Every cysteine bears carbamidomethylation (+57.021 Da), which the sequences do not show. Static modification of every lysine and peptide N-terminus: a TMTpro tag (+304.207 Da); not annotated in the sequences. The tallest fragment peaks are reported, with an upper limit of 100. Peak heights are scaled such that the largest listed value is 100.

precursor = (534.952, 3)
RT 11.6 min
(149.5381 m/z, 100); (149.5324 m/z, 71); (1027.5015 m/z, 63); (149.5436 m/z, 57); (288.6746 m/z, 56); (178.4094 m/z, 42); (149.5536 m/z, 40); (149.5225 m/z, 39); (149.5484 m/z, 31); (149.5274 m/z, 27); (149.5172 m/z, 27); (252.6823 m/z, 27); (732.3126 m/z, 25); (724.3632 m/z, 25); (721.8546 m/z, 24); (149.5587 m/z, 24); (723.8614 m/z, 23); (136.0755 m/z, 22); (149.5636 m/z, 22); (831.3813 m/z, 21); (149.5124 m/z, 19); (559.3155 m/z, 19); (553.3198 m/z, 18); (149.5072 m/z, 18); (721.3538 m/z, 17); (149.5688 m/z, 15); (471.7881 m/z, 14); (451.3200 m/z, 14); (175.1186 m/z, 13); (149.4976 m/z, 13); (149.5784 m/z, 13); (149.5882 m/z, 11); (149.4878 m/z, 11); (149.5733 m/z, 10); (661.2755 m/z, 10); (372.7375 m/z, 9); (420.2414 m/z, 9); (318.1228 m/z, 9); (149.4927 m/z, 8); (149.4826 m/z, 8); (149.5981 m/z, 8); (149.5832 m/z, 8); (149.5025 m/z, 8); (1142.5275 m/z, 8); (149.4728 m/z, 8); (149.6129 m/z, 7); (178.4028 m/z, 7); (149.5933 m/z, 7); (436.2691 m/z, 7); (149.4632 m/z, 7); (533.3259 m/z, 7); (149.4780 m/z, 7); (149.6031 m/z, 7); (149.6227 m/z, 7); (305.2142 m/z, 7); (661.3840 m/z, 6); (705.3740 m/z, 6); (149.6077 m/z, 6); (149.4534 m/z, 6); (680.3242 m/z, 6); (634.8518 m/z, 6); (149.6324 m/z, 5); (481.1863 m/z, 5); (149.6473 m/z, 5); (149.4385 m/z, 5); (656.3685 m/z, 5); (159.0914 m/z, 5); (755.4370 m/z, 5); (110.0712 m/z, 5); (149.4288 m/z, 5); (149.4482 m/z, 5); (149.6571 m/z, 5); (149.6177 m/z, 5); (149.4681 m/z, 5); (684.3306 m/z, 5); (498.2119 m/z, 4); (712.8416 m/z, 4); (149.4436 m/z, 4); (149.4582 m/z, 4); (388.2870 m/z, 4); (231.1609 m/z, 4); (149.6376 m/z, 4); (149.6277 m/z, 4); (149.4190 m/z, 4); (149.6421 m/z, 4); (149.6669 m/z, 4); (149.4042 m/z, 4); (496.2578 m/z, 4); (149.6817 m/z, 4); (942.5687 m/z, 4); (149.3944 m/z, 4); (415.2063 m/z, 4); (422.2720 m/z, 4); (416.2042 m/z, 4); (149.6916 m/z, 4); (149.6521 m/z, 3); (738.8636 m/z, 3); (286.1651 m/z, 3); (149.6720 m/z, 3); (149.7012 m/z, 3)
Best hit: RDPVVAYYCR
Estimated probability: 99%
Mods: only the fixed ones | Calculated mass: 1601.8309 Da | Cleavages seen: 8 of 9 | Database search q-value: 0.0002 | Protein's organism: Homo sapiens
Ion assignments: 136.0755 (immonium Y); 175.1186 (y1); 231.1609 (b1++); 288.6746 (b2++); 305.2142 (cleaved tag); 318.1228 (y2-NH3); 436.2691 (b5++); 471.7881 (b6++); 481.1863 (y3-NH3); 498.2119 (y3); 553.3198 (b7++); 559.3155 (b2-NH3); 634.8518 (b8++); 656.3685 (b3-NH3); 661.2755 (y4); 732.3126 (y5); 755.4370 (b4-NH3); 831.3813 (y6); 942.5687 (b6); 1027.5015 (y8); 1142.5275 (y9)

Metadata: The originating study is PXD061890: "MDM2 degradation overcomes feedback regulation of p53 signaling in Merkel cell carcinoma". The specimen is from Homo sapiens. Proteins were digested with trypsin. Measured on Orbitrap Fusion Lumos (HCD).